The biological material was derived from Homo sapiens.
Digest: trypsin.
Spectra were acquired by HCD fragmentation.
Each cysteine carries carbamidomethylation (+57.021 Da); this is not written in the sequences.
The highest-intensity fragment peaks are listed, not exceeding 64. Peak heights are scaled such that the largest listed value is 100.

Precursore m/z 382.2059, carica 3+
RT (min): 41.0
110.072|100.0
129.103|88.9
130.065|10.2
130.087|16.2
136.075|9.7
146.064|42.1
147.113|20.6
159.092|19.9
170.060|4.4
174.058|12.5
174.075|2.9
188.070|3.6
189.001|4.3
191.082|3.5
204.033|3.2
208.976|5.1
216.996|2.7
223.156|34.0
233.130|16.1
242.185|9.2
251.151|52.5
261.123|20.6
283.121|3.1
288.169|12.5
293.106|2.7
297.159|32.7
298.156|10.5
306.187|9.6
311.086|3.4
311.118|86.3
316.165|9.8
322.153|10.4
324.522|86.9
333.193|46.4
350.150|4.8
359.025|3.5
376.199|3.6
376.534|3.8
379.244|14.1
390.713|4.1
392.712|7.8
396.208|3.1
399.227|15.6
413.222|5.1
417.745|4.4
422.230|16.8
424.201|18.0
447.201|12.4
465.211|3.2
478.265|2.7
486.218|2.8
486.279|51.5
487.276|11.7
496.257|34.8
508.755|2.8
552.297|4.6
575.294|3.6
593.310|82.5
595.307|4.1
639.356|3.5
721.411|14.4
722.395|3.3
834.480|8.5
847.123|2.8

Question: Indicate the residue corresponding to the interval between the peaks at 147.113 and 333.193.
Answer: The spacing comes out at 186.080. That corresponds to tryptophan (W), residue mass 186.079.

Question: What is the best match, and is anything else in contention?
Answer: (ac)-MHLKPYWK (confidence 99%)

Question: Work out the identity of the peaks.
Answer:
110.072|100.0 [immonium H]
129.103|88.9 [y1-H2O]
130.065|10.2 [?]
130.087|16.2 [y1-NH3]
136.075|9.7 [immonium Y]
146.064|42.1 [a1]
147.113|20.6 [y1]
159.092|19.9 [immonium W]
170.060|4.4 [?]
174.058|12.5 [b1]
174.075|2.9 [?]
188.070|3.6 [?]
189.001|4.3 [?]
191.082|3.5 [?]
204.033|3.2 [?]
208.976|5.1 [?]
216.996|2.7 [?]
223.156|34.0 [int HL-CO]
233.130|16.1 [int PY-CO]
242.185|9.2 [int LK]
251.151|52.5 [int HL]
261.123|20.6 [int PY]
283.121|3.1 [a2]
288.169|12.5 [?]
293.106|2.7 [b2-H2O]
297.159|32.7 [y4^2]
298.156|10.5 [?]
306.187|9.6 [?]
311.086|3.4 [?]
311.118|86.3 [b2]
316.165|9.8 [y2-NH3]
322.153|10.4 [?]
324.522|86.9 [y7^3]
333.193|46.4 [y2]
350.150|4.8 [int YW]
359.025|3.5 [?]
376.199|3.6 [p-H2O^3]
376.534|3.8 [p-NH3^3]
379.244|14.1 [int HLK]
390.713|4.1 [?]
392.712|7.8 [?]
396.208|3.1 [a3]
399.227|15.6 [?]
413.222|5.1 [?]
417.745|4.4 [y6^2]
422.230|16.8 [?]
424.201|18.0 [b3]
447.201|12.4 [int PYW]
465.211|3.2 [?]
478.265|2.7 [?]
486.218|2.8 [?]
486.279|51.5 [y7^2]
487.276|11.7 [?]
496.257|34.8 [y3]
508.755|2.8 [?]
552.297|4.6 [b4]
575.294|3.6 [?]
593.310|82.5 [y4]
595.307|4.1 [?]
639.356|3.5 [?]
721.411|14.4 [y5]
722.395|3.3 [?]
834.480|8.5 [?]
847.123|2.8 [?]